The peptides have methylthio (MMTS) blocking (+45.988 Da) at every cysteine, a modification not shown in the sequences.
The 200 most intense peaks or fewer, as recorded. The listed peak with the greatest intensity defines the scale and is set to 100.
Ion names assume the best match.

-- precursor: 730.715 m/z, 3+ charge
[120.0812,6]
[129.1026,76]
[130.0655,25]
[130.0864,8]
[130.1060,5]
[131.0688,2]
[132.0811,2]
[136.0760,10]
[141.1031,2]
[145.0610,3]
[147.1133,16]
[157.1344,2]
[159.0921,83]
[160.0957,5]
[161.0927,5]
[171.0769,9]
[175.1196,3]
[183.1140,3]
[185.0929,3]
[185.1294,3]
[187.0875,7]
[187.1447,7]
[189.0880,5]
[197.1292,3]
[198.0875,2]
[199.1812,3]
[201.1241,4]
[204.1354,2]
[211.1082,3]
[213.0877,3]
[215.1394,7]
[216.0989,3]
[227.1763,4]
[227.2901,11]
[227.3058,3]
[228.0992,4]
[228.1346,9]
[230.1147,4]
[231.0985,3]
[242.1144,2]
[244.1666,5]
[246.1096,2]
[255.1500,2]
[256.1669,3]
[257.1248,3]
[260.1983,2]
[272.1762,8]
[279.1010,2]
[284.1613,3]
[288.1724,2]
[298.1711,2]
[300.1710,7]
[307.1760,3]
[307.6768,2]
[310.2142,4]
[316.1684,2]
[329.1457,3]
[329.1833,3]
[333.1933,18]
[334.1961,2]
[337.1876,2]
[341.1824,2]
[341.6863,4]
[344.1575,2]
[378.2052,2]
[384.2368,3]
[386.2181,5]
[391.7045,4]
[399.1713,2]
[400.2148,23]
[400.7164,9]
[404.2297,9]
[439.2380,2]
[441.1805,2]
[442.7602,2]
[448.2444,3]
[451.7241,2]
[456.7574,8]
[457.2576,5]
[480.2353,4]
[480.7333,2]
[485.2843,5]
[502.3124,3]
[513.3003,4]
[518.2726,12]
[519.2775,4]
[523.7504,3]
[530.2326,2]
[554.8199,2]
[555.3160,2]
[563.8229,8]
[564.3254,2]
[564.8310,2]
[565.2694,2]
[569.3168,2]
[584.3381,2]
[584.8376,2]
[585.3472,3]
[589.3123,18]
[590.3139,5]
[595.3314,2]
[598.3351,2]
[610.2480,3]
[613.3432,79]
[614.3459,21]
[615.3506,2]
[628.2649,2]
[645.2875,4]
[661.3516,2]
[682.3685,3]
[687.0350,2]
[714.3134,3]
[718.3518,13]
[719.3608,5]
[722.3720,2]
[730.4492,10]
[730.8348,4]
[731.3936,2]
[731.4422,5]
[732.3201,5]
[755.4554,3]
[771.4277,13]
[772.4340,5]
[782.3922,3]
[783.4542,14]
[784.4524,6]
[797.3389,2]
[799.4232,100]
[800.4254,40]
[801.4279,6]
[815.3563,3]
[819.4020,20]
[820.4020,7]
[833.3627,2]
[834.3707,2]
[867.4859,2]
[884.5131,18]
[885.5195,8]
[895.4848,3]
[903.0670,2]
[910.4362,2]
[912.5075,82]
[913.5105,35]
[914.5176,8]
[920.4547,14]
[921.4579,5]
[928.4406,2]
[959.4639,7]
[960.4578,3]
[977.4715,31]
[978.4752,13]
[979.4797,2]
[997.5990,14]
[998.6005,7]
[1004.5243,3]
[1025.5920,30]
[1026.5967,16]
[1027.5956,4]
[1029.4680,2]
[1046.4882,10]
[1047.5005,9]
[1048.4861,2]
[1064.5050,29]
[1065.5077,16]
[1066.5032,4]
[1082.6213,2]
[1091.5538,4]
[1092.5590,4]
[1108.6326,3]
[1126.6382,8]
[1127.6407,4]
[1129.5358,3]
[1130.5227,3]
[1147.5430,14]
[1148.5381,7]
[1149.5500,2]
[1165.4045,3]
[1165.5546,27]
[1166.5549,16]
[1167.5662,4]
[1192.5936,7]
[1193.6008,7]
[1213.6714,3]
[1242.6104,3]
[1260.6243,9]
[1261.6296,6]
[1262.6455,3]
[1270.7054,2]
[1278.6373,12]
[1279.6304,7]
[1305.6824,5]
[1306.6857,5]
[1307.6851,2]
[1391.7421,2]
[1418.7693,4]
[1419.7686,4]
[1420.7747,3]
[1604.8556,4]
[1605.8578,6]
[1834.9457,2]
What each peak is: y1 147.1133; y2 333.1933; y3 404.2297; y4 518.2726; y5 589.3123; y6 718.3518; y7 819.4020; y8 920.4547; y9 977.4715; y10 1064.5050; y11 1165.5546; y12 1278.6373; b3 384.2368; b4 485.2843; b5 613.3432; b5²⁺ 307.1760; b6 799.4232; b6²⁺ 400.2148; b7 912.5075; b7²⁺ 456.7574; b8 1025.5920; b8²⁺ 513.3003; b9 1126.6382; b9²⁺ 563.8229; b10 1213.6714; b11 1270.7054; y1-H2O 129.1026; y1-NH3 130.0864; y2-NH3 316.1684; y3-H2O 386.2181; y8-H2O²⁺ 451.7241; y9-H2O 959.4639; y9-H2O²⁺ 480.2353; y10-H2O 1046.4882; y10-H2O²⁺ 523.7504; y11-H2O 1147.5430; y12-H2O 1260.6243; b5-H2O 595.3314; b5-H2O²⁺ 298.1711; b6-NH3 782.3922; b6-NH3²⁺ 391.7045; b7-NH3 895.4848; b7-NH3²⁺ 448.2444; b9-H2O 1108.6326; b9-H2O²⁺ 554.8199; b10-H2O²⁺ 598.3351; a5 585.3472; a6 771.4277; a7 884.5131; a8 997.5990; internal SG 145.0610; internal TS-CO 161.0927; internal TS-H2O 171.0769; internal LT-CO 187.1447; internal TS 189.0880; internal LT-H2O 197.1292; internal NT-H2O 198.0875; internal LL-CO 199.1812; internal TE-H2O 213.0877; internal LT 215.1394; internal NT 216.0989; internal LL 227.1763; internal TSG-H2O 228.0992; internal IN 228.1346; internal TQ 230.1147; internal TE 231.0985; internal TSG 246.1096; internal ANA 257.1248; internal WL-CO 272.1762; internal WL 300.1710; internal INT 329.1833; internal NTQ 344.1575; imm(W) 159.0921; y1-H2O+i 130.1060; imm(W)+i 160.0957; b5²⁺+i 307.6768; y2+i 334.1961; b6²⁺+i 400.7164; b7²⁺+i 457.2576; y9-H2O²⁺+i 480.7333; y4+i 519.2775; b9²⁺+i 564.3254; b9²⁺+2i 564.8310; y5+i 590.3139; b5+i 614.3459; b5+2i 615.3506; y6+i 719.3608; a6+i 772.4340; b6+i 800.4254; b6+2i 801.4279; y7+i 820.4020; a7+i 885.5195; b7+i 913.5105; b7+2i 914.5176; y8+i 921.4579; y9+i 978.4752; y9+2i 979.4797; a8+i 998.6005; b8+i 1026.5967; b8+2i 1027.5956; y10-H2O+i 1047.5005; y10+i 1065.5077; y10+2i 1066.5032; b9+i 1127.6407; y11-H2O+i 1148.5381; y11-H2O+2i 1149.5500; y11+i 1166.5549; y11+2i 1167.5662; y12-H2O+i 1261.6296; y12+i 1279.6304
Peptide matches:
#1 RINTQWLLTSGTTEANAWK [0.99]
PTMs: none | Molecular formula: C97H152N28O30 | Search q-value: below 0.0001 | Cleavage: one end was not made by the enzyme

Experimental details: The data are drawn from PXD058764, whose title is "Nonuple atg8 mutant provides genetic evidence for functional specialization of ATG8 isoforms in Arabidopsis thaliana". The sample under study is from Arabidopsis thaliana. Sample conditions: strain: Col-0; material: seedlings, 7-day-old; extract: streptavidin pull-down of biotinylated proteins, on-bead trypsin digest. Protease for the digest: trypsin. Setup: Orbitrap Exploris 480, HCD.